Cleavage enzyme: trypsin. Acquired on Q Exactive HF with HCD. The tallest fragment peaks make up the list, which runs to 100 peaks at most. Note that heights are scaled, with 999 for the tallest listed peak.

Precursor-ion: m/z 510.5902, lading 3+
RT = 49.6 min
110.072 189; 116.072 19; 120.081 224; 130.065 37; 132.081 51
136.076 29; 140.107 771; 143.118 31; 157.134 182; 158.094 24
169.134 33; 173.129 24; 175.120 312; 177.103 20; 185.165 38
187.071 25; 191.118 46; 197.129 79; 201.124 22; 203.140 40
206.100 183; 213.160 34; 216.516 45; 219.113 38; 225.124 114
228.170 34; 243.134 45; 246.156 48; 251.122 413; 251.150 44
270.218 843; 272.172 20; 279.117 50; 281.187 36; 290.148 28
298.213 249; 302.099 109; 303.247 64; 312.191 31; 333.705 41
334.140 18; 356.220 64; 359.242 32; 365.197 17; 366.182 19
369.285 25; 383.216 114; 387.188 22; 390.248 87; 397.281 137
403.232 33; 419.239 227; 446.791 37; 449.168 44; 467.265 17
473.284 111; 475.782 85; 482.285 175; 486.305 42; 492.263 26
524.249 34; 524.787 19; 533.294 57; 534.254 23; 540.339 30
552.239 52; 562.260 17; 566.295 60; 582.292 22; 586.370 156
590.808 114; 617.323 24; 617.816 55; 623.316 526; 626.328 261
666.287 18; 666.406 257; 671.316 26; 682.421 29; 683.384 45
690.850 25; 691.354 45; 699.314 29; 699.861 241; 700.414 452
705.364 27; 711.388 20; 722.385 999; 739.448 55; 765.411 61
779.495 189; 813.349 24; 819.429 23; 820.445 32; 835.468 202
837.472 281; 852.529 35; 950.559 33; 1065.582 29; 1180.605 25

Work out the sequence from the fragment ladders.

For the precursor at m/z 510.5902 in charge state 3+, the neutral mass is 1528.749 Da.

For the y series, read from the C-terminus and start from water plus a proton (19.018):
y1 175.120: +156.102 = R
y ion 359.242: +184.122 = a gap, perhaps A + L/I
y ion 473.284: +114.042 = N
y ion 586.370: +113.086 = L/I
y ion 700.414: +114.044 = N
y ion 837.472: +137.058 = H
y ion 950.559: +113.087 = L/I
y ion 1065.582: +115.023 = D
y ion 1180.605: +115.023 = D
From the final y ion to the full peptide (MH+): 349.15 = a gap, perhaps W + Y

Sequence with mass gaps: [349.15 Da]DDLHNLN[184.122 Da]R. L stands for leucine or isoleucine, which have the same mass.

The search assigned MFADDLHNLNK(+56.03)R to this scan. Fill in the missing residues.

Gap 349.15 -> MFA (349.146)
Gap 184.122 -> K(+56.03) (184.121)
Total: 1528.746 Da calculated, 1528.749 Da from the precursor.

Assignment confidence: fairly confident
Fragment ions: {"110.072": "H immonium", "120.081": "F immonium", "158.094": "y1-NH3", "175.120": "y1", "251.122": "a2", "279.117": "b2", "302.099": "int ADD", "334.140": "int FAD", "359.242": "y2", "365.197": "int LHN", "419.239": "y6++", "449.168": "int FADD", "467.265": "y7-NH3++", "473.284": "y3", "475.782": "y7++", "524.787": "y8-NH3++", "533.294": "y8++", "582.292": "y9-NH3++", "586.370": "y4", "590.808": "y9++", "617.323": "y10-H2O++", "617.816": "y10-NH3++", "626.328": "y10++", "683.384": "y5-NH3", "690.850": "y11-H2O++", "691.354": "y11-NH3++", "699.861": "y11++", "700.414": "y5", "820.445": "y6-NH3", "837.472": "y6", "950.559": "y7", "1065.582": "y8", "1180.605": "y9"}